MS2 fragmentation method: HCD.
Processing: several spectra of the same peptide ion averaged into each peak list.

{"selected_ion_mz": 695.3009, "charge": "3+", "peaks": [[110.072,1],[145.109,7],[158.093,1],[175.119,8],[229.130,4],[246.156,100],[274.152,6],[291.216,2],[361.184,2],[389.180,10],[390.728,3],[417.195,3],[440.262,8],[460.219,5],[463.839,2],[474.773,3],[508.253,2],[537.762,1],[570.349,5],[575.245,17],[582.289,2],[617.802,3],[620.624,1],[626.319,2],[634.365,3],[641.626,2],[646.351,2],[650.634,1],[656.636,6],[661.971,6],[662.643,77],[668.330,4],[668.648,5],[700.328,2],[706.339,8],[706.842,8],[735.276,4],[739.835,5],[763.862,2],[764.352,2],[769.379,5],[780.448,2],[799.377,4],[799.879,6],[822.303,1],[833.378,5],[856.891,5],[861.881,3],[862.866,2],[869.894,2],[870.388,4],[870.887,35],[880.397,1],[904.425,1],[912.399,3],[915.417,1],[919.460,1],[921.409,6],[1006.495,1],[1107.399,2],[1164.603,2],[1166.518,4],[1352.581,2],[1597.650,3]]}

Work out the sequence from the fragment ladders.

From precursor m/z 695.3009 and charge 3+, the neutral mass comes to 2082.881 Da.

From the C-terminus, the y series, with water plus one proton (19.018) as its origin:
y1 175.119: +156.101 = R
y2 246.156: +71.037 = A
y3 361.184: +115.028 = D
y4 508.253: +147.069 = F
y5 780.448: +272.195 = K(+144.10)
Going from the last y ion to the whole peptide (MH+): 1303.44 = a stretch that the mass alone does not identify

b ladder, read from the N-terminal end, beginning with a proton (1.007):
b1 274.152: +273.145 = E with the terminal +144.10
b2 389.180: +115.028 = D
b3 460.219: +71.039 = A
b4 575.245: +115.026 = D
b ion 735.276: +160.031 = a gap (could be C + G, in either order)
b ion 822.303: +87.027 = S

Joining the ladders at b 822.303 and y 780.448: 482.14 = a stretch that the mass alone does not identify

Combined: [+144.1021]-EDAD{160.031}S{482.14}K[+144.1021]FDAR. These steps give only the mass of each gap.

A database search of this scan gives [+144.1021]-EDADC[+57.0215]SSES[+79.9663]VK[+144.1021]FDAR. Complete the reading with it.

160.031 Da is C[+57.0215], whose residues add up to 160.031.
482.14 Da is SES[+79.9663]V, whose residues add up to 482.141.
Peptide mass: 2082.881 Da (calculated).

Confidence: good, 90%
Runners-up: [+144.1021]-EDADC[+57.0215]SS[+79.9663]ESVK[+144.1021]FDAR - speculative, 10%
Annotated peaks (best match):
m/z 145.109: whole tag
m/z 158.093: y1-NH3
m/z 175.119: y1
m/z 229.130: y2-NH3
m/z 246.156: y2
m/z 274.152: b1
m/z 361.184: y3
m/z 389.180: b2
m/z 390.728: y5 2+
m/z 440.262: y6 2+
m/z 460.219: b3
m/z 474.773: y7-H3PO4 2+
m/z 508.253: y4
m/z 575.245: b4
m/z 634.365: VK[+144.1021]FD internal
m/z 662.643: p-H3PO4 3+
m/z 706.339: y11-H3PO4 2+
m/z 706.842: y11-H3PO4 2+ 13C
m/z 735.276: b5
m/z 739.835: b11-H3PO4 2+
m/z 763.862: y12-H3PO4 2+
m/z 764.352: y12-H3PO4 2+ 13C
m/z 780.448: y5
m/z 799.377: y13-H3PO4 2+
m/z 799.879: y13-H3PO4 2+ 13C
m/z 822.303: b6
m/z 856.891: y14-H3PO4 2+
m/z 870.887: b13-H3PO4 2+
m/z 1107.399: b9-H3PO4